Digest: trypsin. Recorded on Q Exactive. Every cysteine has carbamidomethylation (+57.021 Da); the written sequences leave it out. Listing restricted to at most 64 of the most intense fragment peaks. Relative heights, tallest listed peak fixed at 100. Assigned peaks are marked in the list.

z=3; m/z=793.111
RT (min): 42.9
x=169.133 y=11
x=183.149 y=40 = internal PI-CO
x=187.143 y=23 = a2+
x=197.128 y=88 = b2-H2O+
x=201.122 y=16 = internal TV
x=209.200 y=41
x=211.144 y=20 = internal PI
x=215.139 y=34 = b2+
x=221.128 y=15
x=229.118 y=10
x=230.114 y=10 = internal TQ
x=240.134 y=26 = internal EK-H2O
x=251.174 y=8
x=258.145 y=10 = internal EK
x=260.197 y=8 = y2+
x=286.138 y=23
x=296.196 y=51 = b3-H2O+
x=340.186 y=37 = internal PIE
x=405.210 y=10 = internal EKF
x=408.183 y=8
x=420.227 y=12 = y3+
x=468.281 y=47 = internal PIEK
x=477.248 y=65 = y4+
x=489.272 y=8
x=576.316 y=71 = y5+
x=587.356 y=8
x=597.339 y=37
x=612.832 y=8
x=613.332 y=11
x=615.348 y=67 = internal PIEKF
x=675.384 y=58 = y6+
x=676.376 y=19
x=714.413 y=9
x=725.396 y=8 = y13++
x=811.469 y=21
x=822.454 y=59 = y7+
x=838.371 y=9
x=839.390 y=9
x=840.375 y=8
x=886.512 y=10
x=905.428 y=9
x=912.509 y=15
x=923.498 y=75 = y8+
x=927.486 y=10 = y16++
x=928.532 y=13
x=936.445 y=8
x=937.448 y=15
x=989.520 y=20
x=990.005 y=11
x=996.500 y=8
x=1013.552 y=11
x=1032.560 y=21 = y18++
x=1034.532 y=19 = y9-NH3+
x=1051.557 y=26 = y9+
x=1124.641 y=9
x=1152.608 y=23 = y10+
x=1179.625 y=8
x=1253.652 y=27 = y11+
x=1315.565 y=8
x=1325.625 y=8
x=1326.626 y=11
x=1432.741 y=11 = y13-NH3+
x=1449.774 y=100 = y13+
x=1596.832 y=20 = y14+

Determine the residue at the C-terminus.
K, that is, lysine.

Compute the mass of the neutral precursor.
2376.311 Da, the result of (m/z minus 1.00728) times 3.

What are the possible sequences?
LTVPIEKFPVTTQTFVVGCIK - 0.99

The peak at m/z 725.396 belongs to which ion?
mz=725.396; ion=y13++; description=the last 13 residues (PVTTQTFVVGCIK), charge 2+

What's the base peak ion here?
mz=1449.774; ion=y13+; description=the last 13 residues (PVTTQTFVVGCIK), charge 1+

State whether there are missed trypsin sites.
After K7; 1 in total.

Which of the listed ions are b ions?
b2.